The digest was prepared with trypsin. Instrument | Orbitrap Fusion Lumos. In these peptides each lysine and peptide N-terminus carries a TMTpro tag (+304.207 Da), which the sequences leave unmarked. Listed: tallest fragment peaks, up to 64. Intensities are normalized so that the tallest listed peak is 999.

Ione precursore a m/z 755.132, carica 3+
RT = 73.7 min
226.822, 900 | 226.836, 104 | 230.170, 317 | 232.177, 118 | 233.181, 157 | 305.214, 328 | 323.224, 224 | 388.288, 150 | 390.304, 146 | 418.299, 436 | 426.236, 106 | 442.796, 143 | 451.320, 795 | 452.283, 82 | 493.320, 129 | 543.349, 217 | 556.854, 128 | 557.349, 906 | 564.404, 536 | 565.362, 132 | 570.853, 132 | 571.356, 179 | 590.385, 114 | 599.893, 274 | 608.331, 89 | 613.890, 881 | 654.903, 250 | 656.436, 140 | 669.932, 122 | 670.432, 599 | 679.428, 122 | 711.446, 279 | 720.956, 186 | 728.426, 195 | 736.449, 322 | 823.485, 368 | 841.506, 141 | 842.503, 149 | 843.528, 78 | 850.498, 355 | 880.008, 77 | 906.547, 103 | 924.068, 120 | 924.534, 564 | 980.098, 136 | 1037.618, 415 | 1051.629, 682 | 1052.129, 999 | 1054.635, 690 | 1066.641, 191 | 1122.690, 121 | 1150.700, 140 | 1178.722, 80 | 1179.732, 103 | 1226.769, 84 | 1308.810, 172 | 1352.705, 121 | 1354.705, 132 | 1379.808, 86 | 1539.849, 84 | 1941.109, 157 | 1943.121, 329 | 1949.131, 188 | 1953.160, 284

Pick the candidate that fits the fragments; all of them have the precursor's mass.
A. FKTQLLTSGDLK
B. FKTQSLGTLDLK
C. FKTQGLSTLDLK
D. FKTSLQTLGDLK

FKTQLLTSGDLK, candidate A. Compare the matched b and y ions: 18 for A, 12 for B, 12 for C and 10 for D.

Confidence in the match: 0.99
Fragment annotation: whole tag 305.214, b2^2 442.796, y1 451.320, b1 452.283, b3^2 493.320, b4^2 557.349, y2 564.404, b5^2 613.890, b6^2 670.432, y3 679.428, b7^2 720.956, y4 736.449, y5 823.485, b10^2 850.498, y6 924.534, y7 1037.618, y8 1150.700, b5 1226.769, y10 1379.808
Another precursor seems to contribute: AANKFPAIIYGGK (3+), giving y3 565.362, y4 728.426, y5 841.506, y8 1122.690